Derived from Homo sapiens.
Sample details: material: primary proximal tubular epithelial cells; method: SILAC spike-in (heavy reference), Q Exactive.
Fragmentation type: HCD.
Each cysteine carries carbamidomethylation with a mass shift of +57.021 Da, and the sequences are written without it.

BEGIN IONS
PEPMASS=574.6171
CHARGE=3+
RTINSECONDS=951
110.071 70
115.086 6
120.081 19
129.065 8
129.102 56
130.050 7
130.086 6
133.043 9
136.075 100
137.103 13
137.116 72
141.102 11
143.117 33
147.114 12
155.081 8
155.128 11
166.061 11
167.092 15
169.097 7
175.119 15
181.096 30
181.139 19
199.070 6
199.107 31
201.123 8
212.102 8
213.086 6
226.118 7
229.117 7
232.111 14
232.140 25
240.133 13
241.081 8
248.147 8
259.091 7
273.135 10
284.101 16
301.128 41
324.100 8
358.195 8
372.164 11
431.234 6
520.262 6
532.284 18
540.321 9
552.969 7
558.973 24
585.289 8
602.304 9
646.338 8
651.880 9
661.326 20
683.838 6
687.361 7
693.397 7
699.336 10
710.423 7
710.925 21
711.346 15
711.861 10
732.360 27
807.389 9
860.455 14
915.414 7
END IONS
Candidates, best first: {"YHAFSGAQKAETAANR": "near certain"}
Calculated monoisotopic mass: 1720.8281 Da
Mass error: +0.8 ppm
Share of listed intensity explained: 36%
Bonds covered: 10 of 15
Measured neutral mass: 1720.829 Da
Annotated peaks:
110.071 immonium H
120.081 immonium F
136.075 immonium Y
175.119 y1
273.135 a2
301.128 b2
372.164 b3
431.234 y4
520.262 y15(3+)
532.284 y5
602.304 y12(2+)
661.326 y6
711.346 y14(2+)
732.360 y7
860.455 y8